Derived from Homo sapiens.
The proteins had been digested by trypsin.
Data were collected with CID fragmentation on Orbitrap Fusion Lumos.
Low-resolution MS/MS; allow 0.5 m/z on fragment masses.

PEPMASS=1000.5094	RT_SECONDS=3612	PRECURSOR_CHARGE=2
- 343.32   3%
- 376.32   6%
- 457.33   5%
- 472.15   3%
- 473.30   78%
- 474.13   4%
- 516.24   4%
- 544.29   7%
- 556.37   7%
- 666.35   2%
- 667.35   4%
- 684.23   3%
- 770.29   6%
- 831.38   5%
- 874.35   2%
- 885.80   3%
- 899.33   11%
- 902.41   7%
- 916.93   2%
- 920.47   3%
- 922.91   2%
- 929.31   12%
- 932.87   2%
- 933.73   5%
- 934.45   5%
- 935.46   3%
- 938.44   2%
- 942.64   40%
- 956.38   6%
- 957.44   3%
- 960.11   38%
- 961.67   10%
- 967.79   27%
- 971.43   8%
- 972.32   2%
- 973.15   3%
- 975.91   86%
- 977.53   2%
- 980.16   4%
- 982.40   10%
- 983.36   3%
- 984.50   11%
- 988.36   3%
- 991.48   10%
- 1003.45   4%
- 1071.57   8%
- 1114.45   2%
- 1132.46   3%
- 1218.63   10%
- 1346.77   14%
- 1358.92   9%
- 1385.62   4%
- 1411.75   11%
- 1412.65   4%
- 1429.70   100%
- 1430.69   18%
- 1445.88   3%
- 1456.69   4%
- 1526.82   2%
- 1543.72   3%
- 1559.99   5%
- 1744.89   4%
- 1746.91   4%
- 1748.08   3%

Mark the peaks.
* 376.32 = y1 +K(+229.16)
* 473.30 = y2 +P
* 929.31 = y5 +FQT(+79.97)
* 1456.69 = y10
* 1543.72 = y11 +S
* 343.32 = b1 +(+229.16)-L
* 457.33 = b2 +N
* 544.29 = b3 +S
* 770.29 = b5 +PE
* 899.33 = b6 +E
* 1071.57 = b8 +TA
* 1218.63 = b9 +F
* 1346.77 = b10 +Q
* 556.37 = y3-H3PO4
* 684.23 = y4-H3PO4
* 831.38 = y5-H3PO4
* 902.41 = y6-H3PO4
* 1003.45 = y7-H3PO4
* 1132.46 = y8-H3PO4
* 1358.92 = y10-H3PO4
* 1445.88 = y11-H3PO4
* 1429.70 = b11-H3PO4
* 1526.82 = b12-H3PO4
* 516.24 = a3
* 982.40 = b7-H2O or y6-H2O
* 991.48 = precursor-H2O²⁺
* 474.13 = y2 isotope
* 1430.69 = b11-H3PO4 isotope

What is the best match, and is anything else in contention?
(+229.16)-LNSPEETAFQT(+79.97)PK(+229.16)
Certainty: high

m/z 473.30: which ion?
The peak at m/z 473.30 is the ion y2, which here means the last 2 residues (PK), charge 1+.

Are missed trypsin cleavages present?
Count: 0.

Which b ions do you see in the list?
b1, b2, b3, b5, b6, b8, b9 and b10.